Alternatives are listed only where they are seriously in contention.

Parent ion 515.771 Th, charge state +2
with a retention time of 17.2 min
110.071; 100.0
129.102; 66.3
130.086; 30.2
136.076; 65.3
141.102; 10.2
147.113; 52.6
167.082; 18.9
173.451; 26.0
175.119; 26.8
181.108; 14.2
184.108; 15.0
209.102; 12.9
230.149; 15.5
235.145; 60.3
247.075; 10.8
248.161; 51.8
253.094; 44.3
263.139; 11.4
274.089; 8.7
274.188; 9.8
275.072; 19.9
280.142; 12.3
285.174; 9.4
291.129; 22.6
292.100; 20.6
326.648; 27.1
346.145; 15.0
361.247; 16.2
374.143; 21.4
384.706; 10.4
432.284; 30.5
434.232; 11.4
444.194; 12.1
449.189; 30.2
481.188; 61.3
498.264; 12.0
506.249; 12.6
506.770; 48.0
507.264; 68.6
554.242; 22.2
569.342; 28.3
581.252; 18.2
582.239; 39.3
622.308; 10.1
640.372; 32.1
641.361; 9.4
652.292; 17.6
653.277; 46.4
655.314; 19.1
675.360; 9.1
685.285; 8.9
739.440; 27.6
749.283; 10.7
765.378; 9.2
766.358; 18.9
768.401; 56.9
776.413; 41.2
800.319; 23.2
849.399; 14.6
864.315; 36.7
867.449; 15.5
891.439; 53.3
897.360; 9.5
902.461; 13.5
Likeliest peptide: QM[+31.9898]VAHALTK [0.90]
PTMs: dioxidation on M2
Molecular formula: C43H75N13O14S
Calculated monoisotopic mass: 1029.5277 Da
Species: Fusobacterium nucleatum
Neutral mass: 1029.527 Da
Peak identities: 147.113: y1; 248.161: y2; 361.247: y3; 432.284: y4; 569.342: y5; 285.174: y5^2; 640.372: y6; 739.440: y7; 902.461: y8; 292.100: b2; 129.102: y1-H2O; 130.086: y1-NH3; 230.149: y2-H2O; 274.089: b2-H2O; 275.072: b2-NH3; 374.143: b3-NH3; 444.194: b4-H2O; 581.252: b5-H2O; 582.239: b5-NH3; 291.129: b5-H2O^2; 652.292: b6-H2O; 653.277: b6-NH3; 326.648: b6-H2O^2; 765.378: b7-H2O; 766.358: b7-NH3; 506.770: prec-H2O^2; 507.264: prec-NH3^2; 181.108: internal AH-CO; 209.102: internal AH; 280.142: internal AHA; 110.071: immonium H

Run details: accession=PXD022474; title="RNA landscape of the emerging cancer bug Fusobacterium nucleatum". Sample from Fusobacterium nucleatum subsp. nucleatum ATCC 23726. Recorded for this sample: strain: ATCC 23726. Digestion enzyme: trypsin. Acquisition: HCD on Orbitrap Fusion.